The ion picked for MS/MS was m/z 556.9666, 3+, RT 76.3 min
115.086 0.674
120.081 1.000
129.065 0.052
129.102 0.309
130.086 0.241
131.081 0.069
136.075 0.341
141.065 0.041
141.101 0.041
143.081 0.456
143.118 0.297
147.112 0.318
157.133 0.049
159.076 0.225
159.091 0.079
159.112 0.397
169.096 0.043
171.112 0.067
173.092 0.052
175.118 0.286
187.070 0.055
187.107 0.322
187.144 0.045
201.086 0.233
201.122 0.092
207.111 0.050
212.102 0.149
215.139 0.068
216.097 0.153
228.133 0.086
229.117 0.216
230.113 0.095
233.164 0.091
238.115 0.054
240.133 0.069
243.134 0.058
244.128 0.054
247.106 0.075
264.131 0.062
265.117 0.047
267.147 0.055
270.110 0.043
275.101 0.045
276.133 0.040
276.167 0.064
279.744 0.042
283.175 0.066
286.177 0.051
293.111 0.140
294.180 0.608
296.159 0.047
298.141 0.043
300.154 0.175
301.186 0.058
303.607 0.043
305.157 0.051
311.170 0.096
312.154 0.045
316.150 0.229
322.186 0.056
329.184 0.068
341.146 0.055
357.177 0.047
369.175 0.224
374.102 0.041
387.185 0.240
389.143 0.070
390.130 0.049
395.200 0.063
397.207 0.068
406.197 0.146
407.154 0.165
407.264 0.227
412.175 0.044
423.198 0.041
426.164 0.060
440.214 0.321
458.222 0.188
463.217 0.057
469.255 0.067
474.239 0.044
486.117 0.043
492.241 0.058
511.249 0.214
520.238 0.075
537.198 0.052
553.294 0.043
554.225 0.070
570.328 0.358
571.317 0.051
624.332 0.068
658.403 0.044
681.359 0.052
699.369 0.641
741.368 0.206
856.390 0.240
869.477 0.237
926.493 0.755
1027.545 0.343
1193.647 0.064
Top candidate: AASVEALTGGIEYLFK [0.99]
Modified residues: none
Chemical formula: C77H121N17O24
Protein match: Dihydrolipoyl dehydrogenase (DLDH, B7FVM3)
Residues: 120-135
Organism: Phaeodactylum tricornutum
Order not shown by the fragments: A6-L7, G10-I11
Interpreted peaks:
y1: 147.112
y2: 294.180
y3: 407.264
y4: 570.328
y5: 699.369
y7: 869.477
y8: 926.493
y9: 1027.545
b2: 143.081
b3: 230.113
b4: 329.184
b5: 458.222
y1-H2O: 129.102
y1-NH3: 130.086
y4-NH3: 553.294
y5-H2O: 681.359
y11-H2O: 1193.647
b3-H2O: 212.102
b4-H2O: 311.170
b5-H2O: 440.214
b6-H2O: 511.249
b7-H2O: 624.332
a2: 115.086
a4: 301.186
int(AS-CO): 131.081
int(AS-H2O): 141.065
int(GI-CO): 143.118
int(AS): 159.076
int(SV-CO): 159.112
int(SV-H2O): 169.096
int(GI): 171.112
int(EA-CO): 173.092
int(SV): 187.107
int(LT-CO): 187.144
int(EA): 201.086
int(VE-CO): 201.122
int(LT): 215.139
int(TGG): 216.097
int(GGI): 228.133
int(VE): 229.117
int(IE): 243.134
int(EY-CO): 265.117
int(EY-H2O): 275.101
int(ALT): 286.177
int(EY): 293.111
int(SVE-H2O): 298.141
int(VEA): 300.154
int(SVE): 316.150
int(GGIE): 357.177
int(ASVE): 387.185
int(IEY): 406.197
int(GIEY): 463.217
immonium F: 120.081
immonium Y: 136.075
Apparently also in the isolation window: QYDFFIDGQSFFR/3 at m/z 557.26, with y1 175.118, y2 322.186, b3 407.154, y3 469.255, b4 554.225, y6 741.368, y7 856.390

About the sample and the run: The sample material stems from Phaeodactylum tricornutum. Sample conditions: material: cells. The protease here was trypsin. The instrument used was Q Exactive Plus.